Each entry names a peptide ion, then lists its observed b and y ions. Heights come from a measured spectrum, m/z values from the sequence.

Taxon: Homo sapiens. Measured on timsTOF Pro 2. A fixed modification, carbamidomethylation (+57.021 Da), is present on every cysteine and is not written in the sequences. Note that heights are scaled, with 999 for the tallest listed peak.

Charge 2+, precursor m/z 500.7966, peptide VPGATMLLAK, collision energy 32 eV
331.234;235 y3
444.318;362 y4
557.275;350 b6
575.359;310 y5
676.406;178 y6
747.443;184 y7
804.465;999 y8
901.518;190 y9

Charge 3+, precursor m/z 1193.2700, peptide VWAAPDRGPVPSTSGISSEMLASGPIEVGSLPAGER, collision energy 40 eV
361.183;462 y3
529.273;546 y5
612.833;672 y12++
641.344;999 y13++
642.357;201 y6
786.410;437 y8
885.479;369 y9
1049.553;84 b10
1070.031;579 b21++
1105.549;470 b22++
1149.065;428 b23++
1177.576;302 b24++
1265.129;487 y26++
1281.680;235 y13
1282.644;520 b26++
1368.712;453 y14
1525.269;336 b31++
1552.833;428 y16
1591.823;185 b16

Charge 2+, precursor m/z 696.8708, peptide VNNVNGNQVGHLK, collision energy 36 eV
214.119;790 b2
328.162;495 b3
397.256;799 y3
427.230;352 b4
454.277;428 y4
541.273;333 b5
553.346;714 y5
681.404;419 y6
712.337;352 b7
795.447;409 y7
840.396;266 b8
852.469;999 y8
966.512;875 y9
1065.580;590 y10
1179.623;266 y11
1246.629;105 b12
1293.666;409 y12

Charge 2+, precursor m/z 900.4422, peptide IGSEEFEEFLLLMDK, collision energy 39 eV
258.145;653 b3
393.180;507 y3
506.264;676 y4
516.230;522 b5
619.348;999 y5
663.298;415 b6
732.432;699 y6
792.341;384 b7
879.501;323 y7
921.384;377 b8
1008.543;338 y8
1068.452;315 b9
1137.586;484 y9
1181.536;300 b10
1284.654;577 y10
1294.620;85 b11
1407.704;738 b12
1413.697;676 y11
1686.793;277 y14

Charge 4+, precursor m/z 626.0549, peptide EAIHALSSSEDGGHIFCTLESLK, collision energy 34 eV
318.179;541 b6++
347.229;416 y3
405.211;527 b8++
451.230;208 b4
476.271;97 y4
522.267;354 b5
555.797;763 y9++
589.356;548 y5
624.326;416 y10++
635.351;153 b6
652.837;715 y11++
681.348;409 y12++
690.403;444 y6
696.313;173 b14++
722.383;139 b7
738.861;583 y13++
803.383;999 y14++
809.415;562 b8
846.898;458 y15++
850.434;201 y7
890.415;506 y16++
896.447;146 b9
997.502;562 y8
1110.586;541 y9
1247.645;395 y10

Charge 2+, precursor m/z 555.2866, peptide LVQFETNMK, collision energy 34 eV
278.153;999 y2
341.218;590 b3
392.196;710 y3
493.244;759 y4
622.286;795 y5
718.377;795 b6
769.355;927 y6
897.413;265 y7
963.460;481 b8
996.482;541 y8

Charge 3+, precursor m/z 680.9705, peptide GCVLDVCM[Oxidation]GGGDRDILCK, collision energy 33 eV
488.748;702 y8++
517.258;374 y9++
545.239;400 b5
748.836;625 y13++
806.350;419 y14++
862.892;999 y15++

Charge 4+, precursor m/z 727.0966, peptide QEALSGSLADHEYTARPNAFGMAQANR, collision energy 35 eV
329.146;537 b3
559.295;259 y5
588.783;906 y11++
673.315;990 b7
747.357;620 y7
752.875;500 y14++
786.399;694 b8
834.407;749 y15++
898.928;777 y16++
967.458;999 y17++
1024.971;611 y18++
1060.490;805 y19++
1189.059;740 y22++

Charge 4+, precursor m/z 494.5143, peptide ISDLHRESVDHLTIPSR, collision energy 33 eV
359.204;670 y3
472.288;783 y4
573.336;999 y5
686.420;636 y6
938.505;500 y8